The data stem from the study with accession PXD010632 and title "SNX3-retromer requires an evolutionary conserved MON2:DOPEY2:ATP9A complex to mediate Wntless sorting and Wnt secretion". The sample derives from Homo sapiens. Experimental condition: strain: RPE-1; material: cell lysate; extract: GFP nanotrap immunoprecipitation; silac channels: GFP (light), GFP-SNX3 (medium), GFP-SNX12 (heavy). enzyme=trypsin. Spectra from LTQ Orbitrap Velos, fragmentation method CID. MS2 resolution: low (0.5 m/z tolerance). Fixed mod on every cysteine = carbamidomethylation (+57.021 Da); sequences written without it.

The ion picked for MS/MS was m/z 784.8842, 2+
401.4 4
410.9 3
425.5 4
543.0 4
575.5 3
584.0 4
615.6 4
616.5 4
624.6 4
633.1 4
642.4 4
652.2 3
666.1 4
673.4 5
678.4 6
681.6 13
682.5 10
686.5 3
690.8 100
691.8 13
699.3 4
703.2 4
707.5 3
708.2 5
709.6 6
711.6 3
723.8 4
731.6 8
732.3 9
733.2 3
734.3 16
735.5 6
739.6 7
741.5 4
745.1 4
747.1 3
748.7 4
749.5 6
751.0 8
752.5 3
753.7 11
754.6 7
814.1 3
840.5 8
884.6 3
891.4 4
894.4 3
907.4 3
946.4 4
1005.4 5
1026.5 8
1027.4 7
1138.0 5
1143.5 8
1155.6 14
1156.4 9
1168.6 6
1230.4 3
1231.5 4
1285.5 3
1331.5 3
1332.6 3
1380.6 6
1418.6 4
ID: TSPQEGER[Label:13C(6)]YNYSK[Label:2H(4)]
Reliability: secure, 99%
Calculated mass: 1567.7512 Da
Mass error: +1.7 ppm
Matched intensity: 45%
Bond coverage: 10 of 12
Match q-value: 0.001
Protein match: DNA-dependent protein kinase catalytic subunit (PRKDC, P78527)
Organism: Homo sapiens
Precursor neutral mass: 1567.754 Da
Order not fixed by the main ion series: G6-E7, Y9-N10
Explained peaks:
401.4	y(3)
642.4	y(10)^2+
678.4	y(5)
690.8	y(11)^2+
734.3	y(12)^2+
840.5	y(6)
891.4	b(8)
1026.5	y(8)
1027.4	y(8) isotope
1155.6	y(9)
1156.4	y(9) isotope
1168.6	b(10)
1331.5	b(11)
1332.6	b(11) isotope
1418.6	b(12)